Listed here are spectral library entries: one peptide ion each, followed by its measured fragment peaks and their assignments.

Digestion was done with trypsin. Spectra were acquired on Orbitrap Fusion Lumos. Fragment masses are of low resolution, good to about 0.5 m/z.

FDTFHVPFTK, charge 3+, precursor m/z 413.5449
peak 189.19 5
peak 199.21 4
peak 209.19 5
peak 212.14 4
peak 217.11 17
peak 221.19 8
peak 230.28 8 [y2-H2O]
peak 235.18 12 [a2]
peak 237.29 6
peak 245.22 9 [b2-H2O]
peak 246.72 10 [y4++]
peak 248.15 21 [y2]
peak 263.14 10 [b2]
peak 284.27 7
peak 285.19 9
peak 300.25 6
peak 301.09 5
peak 310.55 5
peak 324.55 12 [b5++]
peak 325.35 7
peak 338.27 4
peak 343.22 6
peak 346.20 18 [b3-H2O]
peak 349.23 4
peak 355.35 5
peak 360.35 4
peak 364.61 43 [y6++ or y9+++]
peak 365.31 13
peak 369.31 6
peak 377.35 5 [y3-H2O]
peak 384.28 7
peak 386.21 19
peak 395.23 27 [y3]
peak 396.20 15
peak 404.84 4
peak 438.51 16 [y7++]
peak 455.28 5
peak 472.03 5
peak 473.27 12
peak 474.34 15 [y4-H2O]
peak 483.27 9 [a4]
peak 485.38 7
peak 488.94 15 [y8++]
peak 492.33 100 [y4]
peak 493.24 9
peak 501.24 34
peak 529.00 4
peak 537.54 10
peak 538.30 4
peak 546.46 28 [y9++]
peak 572.33 13
peak 573.41 5
peak 582.36 6
peak 585.41 4
peak 591.39 33 [y5]
peak 600.32 31
peak 602.43 5
peak 620.39 12
peak 630.41 4
peak 648.38 11 [b5]
peak 728.48 19 [y6]
peak 729.51 6 [y6 isotope]
peak 844.47 7 [b7]
peak 875.54 9 [y7]
Confidence: 99%